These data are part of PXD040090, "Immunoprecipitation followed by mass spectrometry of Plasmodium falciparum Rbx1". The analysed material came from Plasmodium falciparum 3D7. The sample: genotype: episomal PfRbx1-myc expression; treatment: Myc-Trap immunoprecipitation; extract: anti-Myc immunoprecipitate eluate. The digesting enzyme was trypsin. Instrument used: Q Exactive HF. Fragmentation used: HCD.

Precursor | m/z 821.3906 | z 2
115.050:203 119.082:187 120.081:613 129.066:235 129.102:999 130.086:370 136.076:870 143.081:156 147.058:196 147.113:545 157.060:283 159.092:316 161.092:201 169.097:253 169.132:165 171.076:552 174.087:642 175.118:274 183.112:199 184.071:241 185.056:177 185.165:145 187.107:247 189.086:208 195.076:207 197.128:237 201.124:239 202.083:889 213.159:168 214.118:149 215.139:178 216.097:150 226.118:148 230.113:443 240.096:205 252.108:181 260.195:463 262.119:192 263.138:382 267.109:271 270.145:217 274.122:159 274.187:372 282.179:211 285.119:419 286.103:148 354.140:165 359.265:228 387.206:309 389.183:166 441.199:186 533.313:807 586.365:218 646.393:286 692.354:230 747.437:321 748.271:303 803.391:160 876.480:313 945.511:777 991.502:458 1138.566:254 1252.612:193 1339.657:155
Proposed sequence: NSTSNFDETLC[+71.0371]VLK
Probability correct: 90%
Also possible: none close
Molecular formula: C69H112N18O26S | Error: -3.0 ppm | Share of listed intensity explained: 45% | Cleavages seen: 12 of 13 | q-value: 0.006 | Protein match: acetate--CoA ligase (PF3D7_0627800, C6KTB4) | Position in protein: 509-522 | Precursor neutral mass: 1640.767 Da
Interpreted peaks: immonium F = 120.08, y1-H2O+ = 129.10, y1-NH3+ = 130.09, y1+ = 147.11, a2+ = 174.09, b2-H2O+ = 184.07, b2-NH3+ = 185.06, b2+ = 202.08, y2+ = 260.20, b3-H2O+ = 285.12, b3-NH3+ = 286.10, y3+ = 359.27, LC[+71.0371]V internal = 387.21, TLC[+71.0371] internal = 389.18, y4+ = 533.31, y5+ = 646.39, y6+ = 747.44, y7+ = 876.48, y8+ = 991.50, y9+ = 1138.57, y10+ = 1252.61, y11+ = 1339.66